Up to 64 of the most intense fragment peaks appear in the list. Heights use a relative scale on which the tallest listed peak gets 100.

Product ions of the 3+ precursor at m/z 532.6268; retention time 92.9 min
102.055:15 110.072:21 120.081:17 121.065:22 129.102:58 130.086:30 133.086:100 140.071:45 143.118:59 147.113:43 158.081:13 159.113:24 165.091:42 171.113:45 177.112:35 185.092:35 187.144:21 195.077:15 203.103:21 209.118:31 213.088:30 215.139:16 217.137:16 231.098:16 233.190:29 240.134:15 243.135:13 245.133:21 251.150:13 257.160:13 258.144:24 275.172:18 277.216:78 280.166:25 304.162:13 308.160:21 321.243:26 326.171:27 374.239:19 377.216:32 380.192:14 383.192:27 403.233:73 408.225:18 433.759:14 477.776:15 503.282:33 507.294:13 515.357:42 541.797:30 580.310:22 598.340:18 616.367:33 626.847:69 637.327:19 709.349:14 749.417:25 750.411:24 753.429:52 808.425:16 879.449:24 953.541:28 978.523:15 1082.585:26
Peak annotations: 147.113: y1 +K, 275.172: y2 +Q, 374.239: y3 +V, 503.282: y4 +E, 616.367: y5 +I, 753.429: y6 +H, 377.216: y6++, 433.759: y7++ +L, 953.541: y8 +S, 1082.585: y9 +E, 541.797: y9++, 598.340: y10++ +L, 626.847: y11++ +G, 231.098: b2 +ET, 129.102: y1-H2O, 130.086: y1-NH3, 257.160: y2-H2O, 258.144: y2-NH3, 213.088: b2-H2O, 326.171: b3-H2O, 383.192: b4-H2O, 102.055: a1, 203.103: a2, 380.192: int(HIE), 110.072: imm. H
Best match: ETLGLESLHIEVQK
Probability: 0.99
Mods: none
Elemental formula: C70H118N18O24
Calculated mass: 1594.8566 Da
Error: +1.2 ppm
Intensity explained: 39%
Cleavages seen: 12 of 13
Protein match: 4-(cytidine 5'-diphospho)-2-C-methyl-D-erythritol kinase (ispE, A0AAI8MMP4)
Location: 80-93
Neutral mass: 1594.859 Da
Stretches of unproven order: E1-T2

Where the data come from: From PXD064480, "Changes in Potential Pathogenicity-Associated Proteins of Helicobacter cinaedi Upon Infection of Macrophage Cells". The material is from Helicobacter cinaedi CCUG 18818 = ATCC BAA-847. Recorded for this sample: strain: ATCC BAA-847. Proteins were digested with trypsin. Which instrument? Q Exactive HF.